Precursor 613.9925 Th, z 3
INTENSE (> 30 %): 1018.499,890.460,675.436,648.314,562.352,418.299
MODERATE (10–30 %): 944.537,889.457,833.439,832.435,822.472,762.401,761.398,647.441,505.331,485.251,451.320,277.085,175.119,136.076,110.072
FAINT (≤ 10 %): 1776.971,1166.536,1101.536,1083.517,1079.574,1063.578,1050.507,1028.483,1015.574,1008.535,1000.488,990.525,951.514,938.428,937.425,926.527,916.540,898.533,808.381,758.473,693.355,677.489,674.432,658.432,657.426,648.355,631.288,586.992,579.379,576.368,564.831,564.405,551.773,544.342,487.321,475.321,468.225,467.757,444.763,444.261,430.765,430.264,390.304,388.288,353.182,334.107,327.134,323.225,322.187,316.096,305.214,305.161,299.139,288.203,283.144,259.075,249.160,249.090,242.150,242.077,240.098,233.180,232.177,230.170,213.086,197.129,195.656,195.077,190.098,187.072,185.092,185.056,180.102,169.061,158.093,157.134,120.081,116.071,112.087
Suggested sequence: [TMTpro]-ISGLM[Oxidation]EGALYYFR (99%)
Mods: a TMTpro tag on the N-terminus and oxidation on M5
Elemental formula: C79[13C]7H131N17[15N]2O23S
Bonds covered: 12 of 12
From protein: Titin (TTN, A0A9F5I8Y1)
Position in protein: 28892-28904
Observed mass: 1838.956 Da
Residues the ladder does not order: none
Labelled peaks:
Imm-R-NH3: 112.087
Imm-F: 120.081
Imm-Y: 136.076
y1-NH3: 158.093
internal EG-H2O: 169.061
y1: 175.119
internal EG: 187.072
internal GAL: 242.150
internal M[Oxidation]E-CO: 249.090
internal M[Oxidation]E-H2O: 259.075
internal M[Oxidation]E: 277.085
internal YY-CO: 299.139
y2-NH3: 305.161
tag ion: 305.214
internal M[Oxidation]EG-H2O: 316.096
y2: 322.187
internal YY: 327.134
internal M[Oxidation]EG: 334.107
a1: 390.304
b1: 418.299
y3-NH3: 468.225
y3: 485.251
b2-H2O: 487.321
b2: 505.331
b3-H2O: 544.342
b3: 562.352
y4-NH3: 631.288
a4: 647.441
y4: 648.314
b4-H2O: 657.426
b4: 675.436
b5-CH4SO: 758.473
y5: 761.398
b5: 822.472
y6: 832.435
y7: 889.457
b7-CH4SO: 944.537
b6: 951.514
b7-H2O: 990.525
y8-H2O: 1000.488
b7: 1008.535
b8-CH4SO: 1015.574
y8: 1018.499
b8: 1079.574
y9-CH4SO: 1101.536

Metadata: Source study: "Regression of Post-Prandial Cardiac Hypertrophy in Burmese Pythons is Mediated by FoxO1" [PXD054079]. This sample is of Python bivittatus origin. Proteins were digested with trypsin. For these measurements the instrument was Q Exactive HF-X. Processing: isotope clusters collapsed and converted to charge 1; other peaks left as measured.